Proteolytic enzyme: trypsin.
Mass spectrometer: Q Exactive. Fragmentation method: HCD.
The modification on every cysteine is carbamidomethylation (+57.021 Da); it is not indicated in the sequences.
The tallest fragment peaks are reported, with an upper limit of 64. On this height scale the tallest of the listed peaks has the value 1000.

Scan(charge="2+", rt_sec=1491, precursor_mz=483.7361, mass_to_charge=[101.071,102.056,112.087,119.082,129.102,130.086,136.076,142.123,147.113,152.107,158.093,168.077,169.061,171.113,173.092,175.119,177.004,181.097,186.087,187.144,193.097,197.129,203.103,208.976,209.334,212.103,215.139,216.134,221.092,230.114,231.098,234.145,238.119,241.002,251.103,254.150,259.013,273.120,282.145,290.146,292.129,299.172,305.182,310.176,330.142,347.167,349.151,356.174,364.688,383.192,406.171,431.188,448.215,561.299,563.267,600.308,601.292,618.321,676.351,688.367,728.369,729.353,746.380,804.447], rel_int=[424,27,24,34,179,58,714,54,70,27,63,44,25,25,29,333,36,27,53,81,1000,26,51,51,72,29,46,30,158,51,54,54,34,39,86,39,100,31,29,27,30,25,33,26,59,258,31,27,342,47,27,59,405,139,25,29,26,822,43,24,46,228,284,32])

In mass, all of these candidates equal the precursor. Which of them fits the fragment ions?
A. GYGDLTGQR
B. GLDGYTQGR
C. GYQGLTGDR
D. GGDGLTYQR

Pick C, GYQGLTGDR. How many b and y ions does each candidate match? 3 for A, 2 for B, 10 for C and 1 for D.

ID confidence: almost certain, 99%
Peak labels: 101.071 is immonium Q; 112.087 is immonium R-NH3; 136.076 is immonium Y; 158.093 is y1-NH3; 171.113 is int(GL); 175.119 is y1; 186.087 is int(QG); 187.144 is int(LT-CO); 193.097 is a2; 197.129 is int(LT-H2O); 215.139 is int(LT); 221.092 is b2; 273.120 is y2-NH3; 290.146 is y2; 292.129 is int(YQ); 299.172 is int(QGL); 330.142 is y3-NH3; 347.167 is y3; 349.151 is b3; 364.688 is y7-H2O++; 406.171 is b4; 431.188 is y4-NH3; 448.215 is y4; 561.299 is y5; 600.308 is y6-H2O; 601.292 is y6-NH3; 618.321 is y6; 728.369 is y7-H2O; 729.353 is y7-NH3; 746.380 is y7